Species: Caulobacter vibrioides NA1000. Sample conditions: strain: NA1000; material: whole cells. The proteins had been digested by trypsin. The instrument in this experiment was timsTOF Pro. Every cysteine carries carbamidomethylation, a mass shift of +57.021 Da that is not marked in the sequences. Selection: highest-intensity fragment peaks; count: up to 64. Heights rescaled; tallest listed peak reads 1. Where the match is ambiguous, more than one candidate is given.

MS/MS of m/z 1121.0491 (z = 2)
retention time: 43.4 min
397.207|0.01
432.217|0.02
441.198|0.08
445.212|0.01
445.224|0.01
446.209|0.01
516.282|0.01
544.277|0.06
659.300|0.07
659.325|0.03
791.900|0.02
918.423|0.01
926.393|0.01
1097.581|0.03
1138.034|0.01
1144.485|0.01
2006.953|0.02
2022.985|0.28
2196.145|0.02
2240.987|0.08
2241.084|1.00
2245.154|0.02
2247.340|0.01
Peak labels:
| m/z | ion |
|---|---|
| 432.22 | y4 |
| 1097.58 | y10 |
| 791.90 | y14++ |
| 2022.99 | y18 |
| 445.21 | b4 |
| 544.28 | b5 +V |
| 659.30 | b6 +D |
| 1144.49 | b10 |
| 516.28 | a5 |
| 2241.08 | precursor |
| 441.20 | internal PEVD |
Sequence: AFPEVDPEQMPQVLEVEAGR
Match probability: 0.90
Next best: none
Mods: none
Formula: C98H153N25O33S
Explained intensity: 87%
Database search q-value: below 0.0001
From protein: PaaI thioesterase family protein (CCNA_03679, A0A0H3CC74)
Residues: 21-40
Organism: Caulobacter vibrioides
Measured neutral mass: 2240.084 Da
Order taken from the database: A1-F2, P3-E4, P7-M10, P11-V16, E17-R20